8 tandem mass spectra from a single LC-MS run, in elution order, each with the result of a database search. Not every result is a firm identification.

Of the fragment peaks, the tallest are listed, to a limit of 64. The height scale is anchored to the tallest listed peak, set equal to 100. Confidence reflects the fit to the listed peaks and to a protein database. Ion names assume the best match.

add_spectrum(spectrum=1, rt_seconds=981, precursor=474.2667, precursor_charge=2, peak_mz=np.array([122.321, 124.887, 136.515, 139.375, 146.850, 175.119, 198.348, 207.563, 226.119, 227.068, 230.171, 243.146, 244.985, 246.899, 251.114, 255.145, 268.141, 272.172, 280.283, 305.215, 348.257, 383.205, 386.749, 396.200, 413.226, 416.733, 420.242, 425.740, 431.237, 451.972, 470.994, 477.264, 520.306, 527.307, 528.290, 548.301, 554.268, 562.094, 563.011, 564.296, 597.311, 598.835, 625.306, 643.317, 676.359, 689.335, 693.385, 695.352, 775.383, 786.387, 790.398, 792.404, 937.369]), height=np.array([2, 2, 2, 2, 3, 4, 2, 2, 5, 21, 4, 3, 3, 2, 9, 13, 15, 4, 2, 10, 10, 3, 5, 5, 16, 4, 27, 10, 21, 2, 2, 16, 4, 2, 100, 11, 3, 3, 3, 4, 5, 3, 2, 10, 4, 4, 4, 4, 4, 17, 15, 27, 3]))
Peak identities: no assignments
Candidate: no peptide assigned

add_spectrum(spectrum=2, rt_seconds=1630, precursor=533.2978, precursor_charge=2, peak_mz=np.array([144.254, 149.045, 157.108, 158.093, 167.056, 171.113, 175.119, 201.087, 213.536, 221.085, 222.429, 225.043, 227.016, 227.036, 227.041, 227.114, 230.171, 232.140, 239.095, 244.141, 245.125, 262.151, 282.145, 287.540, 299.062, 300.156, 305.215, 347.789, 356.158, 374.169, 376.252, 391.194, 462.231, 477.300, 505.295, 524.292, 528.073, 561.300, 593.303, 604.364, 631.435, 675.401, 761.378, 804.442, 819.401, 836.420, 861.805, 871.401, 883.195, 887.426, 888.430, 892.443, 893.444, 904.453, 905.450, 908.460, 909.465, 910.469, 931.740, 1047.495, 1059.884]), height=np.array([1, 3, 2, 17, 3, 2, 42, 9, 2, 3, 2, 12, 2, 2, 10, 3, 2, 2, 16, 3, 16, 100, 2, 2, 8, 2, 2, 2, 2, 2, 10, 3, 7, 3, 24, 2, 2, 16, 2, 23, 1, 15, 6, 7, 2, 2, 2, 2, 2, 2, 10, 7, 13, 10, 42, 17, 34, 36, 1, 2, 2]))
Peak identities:
157.108	y1-H2O
158.093	y1-NH3
171.113	int. VA
175.119	y1
201.087	int. AE
244.141	y2-H2O
245.125	y2-NH3
262.151	y2
282.145	int. EVA-H2O
300.156	int. EVA
305.215	cleaved tag
374.169	y3-NH3
376.252	b1
391.194	y3
462.231	y4
477.300	a2
505.295	b2
524.292	precursor-H2O^2
561.300	y5
604.364	b3
675.401	b4
804.442	b5
Candidate: (tmtpro)-AEVAESR, 0.85

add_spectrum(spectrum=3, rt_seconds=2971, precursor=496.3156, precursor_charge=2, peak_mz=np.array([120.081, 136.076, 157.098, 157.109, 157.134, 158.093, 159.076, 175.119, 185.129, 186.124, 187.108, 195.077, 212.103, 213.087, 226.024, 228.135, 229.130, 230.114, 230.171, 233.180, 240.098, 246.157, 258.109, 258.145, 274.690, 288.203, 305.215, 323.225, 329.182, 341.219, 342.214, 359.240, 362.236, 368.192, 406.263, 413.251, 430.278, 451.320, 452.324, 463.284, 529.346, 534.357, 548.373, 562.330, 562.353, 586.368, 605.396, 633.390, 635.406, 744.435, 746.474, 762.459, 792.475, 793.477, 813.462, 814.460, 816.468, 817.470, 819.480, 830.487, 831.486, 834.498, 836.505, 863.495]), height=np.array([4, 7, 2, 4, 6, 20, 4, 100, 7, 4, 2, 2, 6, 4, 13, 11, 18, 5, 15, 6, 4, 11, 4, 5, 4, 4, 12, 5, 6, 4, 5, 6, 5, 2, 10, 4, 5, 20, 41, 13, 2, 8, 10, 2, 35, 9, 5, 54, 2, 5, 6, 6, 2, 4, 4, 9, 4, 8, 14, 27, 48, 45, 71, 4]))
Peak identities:
157.109	y1-H2O
158.093	y1-NH3
175.119	y1
228.135	int. GVA
229.130	y2-NH3
246.157	y2
305.215	cleaved tag
341.219	int. GVAI
342.214	y3-NH3
359.240	y3
406.263	b1
413.251	y4-NH3
430.278	y4
463.284	b2
529.346	y5
534.357	a3
562.353	b3
586.368	y6
605.396	a4
633.390	b4
746.474	b5
Candidate: (tmtpro)-TGVAIAR, 0.90

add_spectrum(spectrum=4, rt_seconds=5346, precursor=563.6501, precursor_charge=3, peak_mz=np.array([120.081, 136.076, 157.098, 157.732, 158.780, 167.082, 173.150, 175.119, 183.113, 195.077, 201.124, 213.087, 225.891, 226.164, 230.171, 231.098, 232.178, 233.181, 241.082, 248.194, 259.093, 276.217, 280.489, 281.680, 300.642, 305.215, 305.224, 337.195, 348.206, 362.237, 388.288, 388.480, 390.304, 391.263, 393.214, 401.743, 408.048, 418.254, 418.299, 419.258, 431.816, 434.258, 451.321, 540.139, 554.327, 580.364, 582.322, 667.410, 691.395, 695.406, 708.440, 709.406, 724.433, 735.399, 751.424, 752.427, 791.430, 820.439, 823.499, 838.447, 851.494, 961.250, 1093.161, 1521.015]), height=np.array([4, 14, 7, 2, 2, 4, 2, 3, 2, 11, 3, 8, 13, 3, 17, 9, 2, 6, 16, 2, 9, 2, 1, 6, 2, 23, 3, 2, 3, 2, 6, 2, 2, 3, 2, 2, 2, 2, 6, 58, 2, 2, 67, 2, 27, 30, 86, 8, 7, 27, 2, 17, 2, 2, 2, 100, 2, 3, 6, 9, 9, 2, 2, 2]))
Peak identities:
136.076	imm Y
157.098	int. GV
226.164	y1^2
231.098	int. EE-CO
241.082	int. EE-H2O
259.093	int. EE
281.680	y2-H2O^2
305.215	cleaved tag
391.263	a1
419.258	b1
451.321	y1
554.327	a2
580.364	y2
582.322	b2
667.410	a3
691.395	y3-H2O
695.406	b3
709.406	y3
724.433	a4
735.399	b4-NH3
752.427	b4
820.439	y4-H2O
823.499	a5
838.447	y4
851.494	b5
Candidate: (tmtpro)-NYLGVEEEK(tmtpro), 0.99

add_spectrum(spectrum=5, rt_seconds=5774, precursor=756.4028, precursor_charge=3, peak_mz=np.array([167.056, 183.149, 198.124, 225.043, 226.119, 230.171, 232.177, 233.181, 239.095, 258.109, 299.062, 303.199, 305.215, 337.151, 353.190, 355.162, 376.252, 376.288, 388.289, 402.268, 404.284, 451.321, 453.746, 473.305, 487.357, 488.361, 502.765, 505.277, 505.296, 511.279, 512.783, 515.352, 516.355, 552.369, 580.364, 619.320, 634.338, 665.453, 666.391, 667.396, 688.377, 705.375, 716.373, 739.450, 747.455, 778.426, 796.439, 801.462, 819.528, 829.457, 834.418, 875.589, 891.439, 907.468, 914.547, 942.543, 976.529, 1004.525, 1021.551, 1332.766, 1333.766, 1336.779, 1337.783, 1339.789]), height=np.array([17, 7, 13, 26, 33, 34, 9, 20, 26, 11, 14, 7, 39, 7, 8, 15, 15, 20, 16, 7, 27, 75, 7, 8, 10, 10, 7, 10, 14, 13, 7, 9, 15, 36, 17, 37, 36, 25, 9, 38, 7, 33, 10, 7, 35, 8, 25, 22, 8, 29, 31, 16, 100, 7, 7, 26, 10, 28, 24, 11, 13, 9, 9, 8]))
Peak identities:
258.109	int. AEG
305.215	cleaved tag
337.151	int. EPQ-H2O
355.162	int. EPQ
376.252	b1
451.321	y1
453.746	y5-H2O^2
502.765	y6-NH3^2
505.296	b2
511.279	y6^2
580.364	y2
634.338	b3
667.396	y3
705.375	b4
778.426	y4-H2O
796.439	y4
834.418	b5
891.439	b6
907.468	y5-NH3
976.529	a7
1004.525	b7
1021.551	y6
Candidate: (tmtpro)-AEEAEGILEPQESEK(tmtpro), 0.99

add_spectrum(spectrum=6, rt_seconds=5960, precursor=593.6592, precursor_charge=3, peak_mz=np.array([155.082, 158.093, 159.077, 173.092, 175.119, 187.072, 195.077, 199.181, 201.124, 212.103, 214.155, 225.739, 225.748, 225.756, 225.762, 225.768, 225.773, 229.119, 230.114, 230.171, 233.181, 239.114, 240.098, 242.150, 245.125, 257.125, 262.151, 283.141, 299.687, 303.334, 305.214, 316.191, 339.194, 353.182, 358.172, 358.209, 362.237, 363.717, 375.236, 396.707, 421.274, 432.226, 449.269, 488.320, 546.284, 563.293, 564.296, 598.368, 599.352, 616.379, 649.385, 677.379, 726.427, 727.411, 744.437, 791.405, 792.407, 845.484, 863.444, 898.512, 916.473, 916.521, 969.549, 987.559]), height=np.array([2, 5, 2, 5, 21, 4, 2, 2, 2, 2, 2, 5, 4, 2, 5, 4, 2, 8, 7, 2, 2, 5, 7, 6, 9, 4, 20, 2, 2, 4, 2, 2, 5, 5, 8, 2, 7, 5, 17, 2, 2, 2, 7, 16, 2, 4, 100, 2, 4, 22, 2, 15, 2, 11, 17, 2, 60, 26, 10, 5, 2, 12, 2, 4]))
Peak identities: no assignments
Candidate: none found

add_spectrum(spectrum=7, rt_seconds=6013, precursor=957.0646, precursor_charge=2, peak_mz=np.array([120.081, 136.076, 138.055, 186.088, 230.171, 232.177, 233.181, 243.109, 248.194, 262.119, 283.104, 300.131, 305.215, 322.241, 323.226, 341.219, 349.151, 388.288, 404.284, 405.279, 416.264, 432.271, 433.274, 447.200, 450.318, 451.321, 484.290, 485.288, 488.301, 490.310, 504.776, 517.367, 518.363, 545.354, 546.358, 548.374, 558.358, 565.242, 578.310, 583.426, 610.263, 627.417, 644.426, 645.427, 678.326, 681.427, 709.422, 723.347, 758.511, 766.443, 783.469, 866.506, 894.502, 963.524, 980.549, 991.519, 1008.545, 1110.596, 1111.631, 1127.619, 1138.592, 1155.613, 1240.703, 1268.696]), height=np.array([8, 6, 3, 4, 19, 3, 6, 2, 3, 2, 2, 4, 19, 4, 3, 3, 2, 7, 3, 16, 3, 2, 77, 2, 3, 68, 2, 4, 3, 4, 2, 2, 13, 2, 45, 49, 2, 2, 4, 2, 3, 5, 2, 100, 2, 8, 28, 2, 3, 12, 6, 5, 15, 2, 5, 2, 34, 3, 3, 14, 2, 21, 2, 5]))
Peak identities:
120.081	imm F
136.076	imm Y
186.088	int. GQ
243.109	int. QN
262.119	int. NF
300.131	int. GQN
305.215	cleaved tag
349.151	int. YGQ
405.279	a1
433.274	b1
447.200	int. GQNF
451.321	y1
518.363	a2
546.358	b2
548.374	y2
627.417	y3-H2O
645.427	y3
681.427	a3
709.422	b3
758.511	y4
766.443	b4
866.506	a5
894.502	b5
980.549	a6
991.519	b6-NH3
1008.545	b6
1127.619	a7
1138.592	b7-NH3
1155.613	b7
1240.703	a8
1268.696	b8
Candidate: (tmtpro)-QIYGQNFIPPK(tmtpro), 0.99

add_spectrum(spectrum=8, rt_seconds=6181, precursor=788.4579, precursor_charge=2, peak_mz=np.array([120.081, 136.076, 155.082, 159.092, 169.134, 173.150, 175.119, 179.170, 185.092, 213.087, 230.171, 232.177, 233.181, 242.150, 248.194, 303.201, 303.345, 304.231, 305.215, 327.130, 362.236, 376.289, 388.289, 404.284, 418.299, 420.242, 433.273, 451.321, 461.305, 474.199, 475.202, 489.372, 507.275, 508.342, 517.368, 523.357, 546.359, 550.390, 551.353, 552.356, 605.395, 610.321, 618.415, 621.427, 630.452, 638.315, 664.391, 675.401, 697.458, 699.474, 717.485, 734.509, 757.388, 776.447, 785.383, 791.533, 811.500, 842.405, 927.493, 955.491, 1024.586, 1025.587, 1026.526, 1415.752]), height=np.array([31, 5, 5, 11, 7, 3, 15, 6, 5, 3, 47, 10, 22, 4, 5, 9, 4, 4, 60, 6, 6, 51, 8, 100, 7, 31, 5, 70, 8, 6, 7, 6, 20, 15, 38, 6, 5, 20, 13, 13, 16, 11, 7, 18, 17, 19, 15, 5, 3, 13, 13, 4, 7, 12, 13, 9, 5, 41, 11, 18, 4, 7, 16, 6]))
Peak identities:
120.081	imm F
242.150	int. GIA
305.215	cleaved tag
420.242	b1
451.321	y1
507.275	b2
550.390	y2
610.321	a3
621.427	y3
638.315	b3
717.485	y4-NH3
734.509	y4
757.388	a4
785.383	b4
791.533	y5
842.405	b5
927.493	a6
955.491	b6
1026.526	b7
Candidate: (tmtpro)-DSMFGIAVK(tmtpro), 0.99

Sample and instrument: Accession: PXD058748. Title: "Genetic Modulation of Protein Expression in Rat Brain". The sample analysed here came from Rattus norvegicus. Proteolysis was carried out with trypsin. Acquired on Orbitrap Fusion with HCD.